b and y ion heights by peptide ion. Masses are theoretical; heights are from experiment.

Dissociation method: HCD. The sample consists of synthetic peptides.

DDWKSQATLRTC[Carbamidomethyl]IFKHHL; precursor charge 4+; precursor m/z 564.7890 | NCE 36
132.102(349) = y1, 136.078(139) = y3+++, 203.614(20) = y3++, 231.061(302) = b2, 267.661(25) = y4++, 269.161(999) = y2, 341.195(65) = y5++, 380.667(13) = b6++,
397.737(13) = y6++, 406.220(327) = y3, 417.140(60) = b3, 475.931(24) = y11+++, 499.610(37) = y12+++, 528.276(39) = y8++, 534.315(128) = y4, 542.296(19) = y13+++,
571.307(230) = y14+++, 606.327(98) = y9++, 614.005(331) = y15+++, 651.826(17) = b11++, 662.869(95) = y10++, 676.032(92) = y16+++, 681.383(129) = y5, 709.018(69) = b17+++,
713.393(325) = y11++, 731.841(84) = b12++, 748.911(280) = y12++, 794.467(19) = y6, 812.941(54) = y13++, 856.457(247) = y14++, 920.504(41) = y15++

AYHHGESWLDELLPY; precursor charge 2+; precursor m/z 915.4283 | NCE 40
182.081(196) = y1, 235.108(102) = b2, 279.134(999) = y2, 372.167(193) = b3, 392.218(25) = y3, 484.704(73) = b8++, 509.226(125) = b4, 566.247(49) = b5,
598.760(109) = b10++, 695.290(122) = b6, 782.322(73) = b7, 968.401(41) = b8, 1081.485(40) = b9, 1196.512(119) = b10, 1325.555(143) = b11, 1438.639(40) = b12

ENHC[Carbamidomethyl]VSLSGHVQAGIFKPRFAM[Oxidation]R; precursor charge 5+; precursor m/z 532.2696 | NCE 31
175.119(185) = y1, 381.152(64) = b3, 397.211(174) = y6++, 461.258(109) = y7++, 512.954(64) = y13+++, 534.792(437) = y8++, 541.182(128) = b4, 558.640(376) = y14+++,
577.647(242) = y15+++, 606.658(999) = y16+++, 619.845(200) = y10++, 640.251(80) = b5, 644.353(686) = y17+++, 655.364(300) = y11++, 673.363(644) = y18+++, 674.807(54) = b12++,
719.393(759) = y12++, 727.283(144) = b6, 738.836(85) = b14++, 768.927(346) = y13++, 779.395(56) = b21+++, 909.483(61) = y16++

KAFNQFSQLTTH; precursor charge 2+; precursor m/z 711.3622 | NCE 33
156.077(999) = y1, 200.139(59) = b2, 257.124(396) = y2, 347.208(86) = b3, 358.172(196) = y3, 368.692(10) = b6++, 412.208(29) = b7++, 461.251(22) = b4,
471.256(92) = y4, 481.241(3) = y8++, 538.262(8) = y9++, 583.304(16) = b10++, 589.309(45) = b5, 599.315(28) = y5, 647.315(4) = y11++, 686.347(113) = y6,
736.378(47) = b6, 823.410(39) = b7, 833.415(94) = y7, 951.468(64) = b8, 961.474(24) = y8, 1064.552(40) = b9, 1075.517(41) = y9, 1165.600(20) = b10,
1222.585(40) = y10, 1266.648(14) = b11, 1293.622(27) = y11

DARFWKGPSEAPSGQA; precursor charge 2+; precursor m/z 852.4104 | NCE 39
187.071(175) = b2, 218.114(232) = y2, 275.135(194) = y3, 343.172(779) = b3, 362.167(160) = y4, 459.220(999) = y5, 479.748(74) = b8++, 490.241(354) = b4,
523.264(46) = b9++, 530.257(238) = y6, 623.304(99) = b11++, 659.299(78) = y7, 671.831(47) = b12++, 676.320(521) = b5, 804.415(634) = b6, 861.437(211) = b7,
958.489(59) = b8, 1028.501(84) = y11, 1045.521(103) = b9, 1174.564(650) = b10, 1245.601(268) = b11

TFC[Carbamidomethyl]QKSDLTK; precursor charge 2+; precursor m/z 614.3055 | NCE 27
147.113(228) = y1, 248.160(185) = y2, 249.123(227) = b2, 361.245(213) = y3, 409.154(78) = b3, 434.187(10) = b7++, 476.271(46) = y4, 490.247(999) = y8++,
537.213(54) = b4, 541.253(12) = b9++, 563.304(203) = y5, 563.782(404) = y9++, 665.308(37) = b5, 691.398(187) = y6, 752.340(15) = b6, 819.457(226) = y7,
867.367(210) = b7, 979.488(706) = y8, 980.451(227) = b8, 1081.498(146) = b9

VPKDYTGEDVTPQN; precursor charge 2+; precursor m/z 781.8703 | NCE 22
133.061(12) = y1, 197.128(8) = b2, 261.119(24) = y2, 325.223(12) = b3, 358.172(999) = y3, 440.250(11) = b4, 459.220(143) = y4, 503.230(2) = b9++,
552.764(4) = b10++, 558.288(17) = y5, 603.314(35) = b5, 651.814(11) = b12++, 673.315(22) = y6, 704.361(29) = b6, 715.844(158) = b13++, 732.336(61) = y13++,
761.383(7) = b7, 802.358(3) = y7, 859.379(12) = y8, 890.425(35) = b8, 960.427(13) = y9, 1005.452(28) = b9, 1104.521(86) = b10, 1123.490(4) = y10,
1205.568(435) = b11, 1238.517(3) = y11, 1302.621(4) = b12, 1366.612(4) = y12, 1430.680(7) = b13

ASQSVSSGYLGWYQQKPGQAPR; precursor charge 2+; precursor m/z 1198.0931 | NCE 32
159.076(15) = b2, 175.119(33) = y1, 272.172(140) = y2, 287.135(41) = b3, 343.209(96) = y3, 374.167(105) = b4, 471.267(15) = y4, 473.235(33) = b5,
528.289(50) = y5, 560.267(29) = b6, 625.342(999) = y6, 679.852(15) = y11++, 704.321(29) = b8, 708.363(42) = y12++, 753.437(193) = y7, 764.905(32) = y13++,
846.436(22) = y14++, 867.384(35) = b9, 874.947(41) = y15++, 881.495(151) = y8, 918.463(48) = y16++, 961.979(88) = y17++, 980.468(19) = b10, 1009.554(189) = y9,
1011.513(38) = y18++, 1037.490(19) = b11, 1055.029(40) = y19++, 1162.575(14) = y21++, 1172.617(327) = y10, 1223.569(16) = b12, 1358.696(140) = y11, 1386.632(16) = b13,
1415.718(460) = y12, 1528.802(210) = y13, 1691.865(50) = y14, 1748.887(96) = y15, 1835.919(70) = y16, 1922.951(149) = y17

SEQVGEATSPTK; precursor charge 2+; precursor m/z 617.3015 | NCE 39
147.113(163) = y1, 217.082(549) = b2, 248.160(174) = y2, 345.140(523) = b3, 345.213(999) = y3, 432.245(316) = y4, 444.209(45) = b4, 533.293(188) = y5,
604.330(346) = y6, 733.373(108) = y7, 790.394(882) = y8, 889.463(367) = y9, 1017.521(77) = y10

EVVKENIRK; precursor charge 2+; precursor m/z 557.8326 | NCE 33
147.113(812) = y1, 229.118(524) = b2, 394.243(354) = y6++, 443.777(679) = y7++, 484.780(405) = b8++, 530.341(218) = y4, 659.383(999) = y5, 787.478(852) = y6,
886.547(647) = y7

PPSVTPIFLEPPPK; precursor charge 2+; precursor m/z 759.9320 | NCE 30
147.113(22) = y1, 195.113(47) = b2, 244.166(94) = y2, 282.145(45) = b3, 341.218(296) = y3, 381.213(73) = b4, 438.271(999) = y4, 482.261(172) = b5,
519.305(24) = y9++, 567.314(17) = y5, 569.829(18) = y10++, 579.314(6) = b6, 680.398(16) = y6, 692.398(51) = b7, 711.406(105) = y13++, 827.466(34) = y7,
839.466(71) = b8, 940.550(5) = y8, 952.550(64) = b9, 1037.603(215) = y9, 1081.593(463) = b10, 1138.651(75) = y10, 1178.646(35) = b11, 1237.719(20) = y11,
1324.751(48) = y12, 1421.804(33) = y13

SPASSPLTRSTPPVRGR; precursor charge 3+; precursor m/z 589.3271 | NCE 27
175.119(92) = y1, 185.092(285) = b2, 256.129(253) = b3, 341.211(313) = y6++, 343.161(117) = b4, 430.193(58) = b5, 543.283(78) = b11++, 668.894(552) = y12++,
681.415(151) = y6, 712.410(316) = y13++, 755.926(675) = y14++, 791.445(999) = y15++

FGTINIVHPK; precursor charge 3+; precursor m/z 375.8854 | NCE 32
147.113(459) = y1, 191.116(17) = y3++, 205.097(198) = b2, 240.650(11) = y4++, 244.166(999) = y2, 297.192(10) = y5++, 306.145(182) = b3, 354.214(10) = y6++,
381.224(327) = y3, 410.756(10) = y7++, 419.229(41) = b4, 480.293(245) = y4, 533.272(27) = b5, 593.377(132) = y5, 646.356(11) = b6, 707.420(257) = y6,
820.504(40) = y7